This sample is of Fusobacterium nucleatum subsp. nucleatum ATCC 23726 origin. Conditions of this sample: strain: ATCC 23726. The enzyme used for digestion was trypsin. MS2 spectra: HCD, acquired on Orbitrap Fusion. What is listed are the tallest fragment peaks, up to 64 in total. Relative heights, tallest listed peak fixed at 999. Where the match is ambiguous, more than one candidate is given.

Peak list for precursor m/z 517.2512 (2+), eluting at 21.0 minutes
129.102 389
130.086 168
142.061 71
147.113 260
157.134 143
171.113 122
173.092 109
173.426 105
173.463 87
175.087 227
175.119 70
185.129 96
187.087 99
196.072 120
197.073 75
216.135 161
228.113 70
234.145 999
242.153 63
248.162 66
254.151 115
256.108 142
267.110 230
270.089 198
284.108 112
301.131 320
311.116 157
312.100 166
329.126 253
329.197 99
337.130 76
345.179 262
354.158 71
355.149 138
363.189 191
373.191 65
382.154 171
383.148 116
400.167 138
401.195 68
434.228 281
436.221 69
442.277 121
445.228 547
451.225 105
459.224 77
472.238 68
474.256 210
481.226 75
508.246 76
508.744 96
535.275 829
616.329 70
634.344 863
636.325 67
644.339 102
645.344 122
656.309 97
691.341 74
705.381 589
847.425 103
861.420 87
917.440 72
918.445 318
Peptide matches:
  (+27.99)-NWAVTAESK - 75%
Peaks accounted for: y_1 147.113, y_2 234.145, y_3 363.189, y_4 434.228, y_5 535.275, y_6 634.344, y_7 705.381, b_2 329.126, b_3 400.167, y_1-H2O 129.102, y_1-NH3 130.086, y_2-H2O 216.135, y_3-H2O 345.179, y_6-H2O 616.329, b_2-H2O 311.116, b_2-NH3 312.100, b_3-H2O 382.154, b_4-H2O 481.226, a_2 301.131, precursor-H2O^2 508.246, precursor-NH3^2 508.744, int. AV 171.113, int. TA 173.092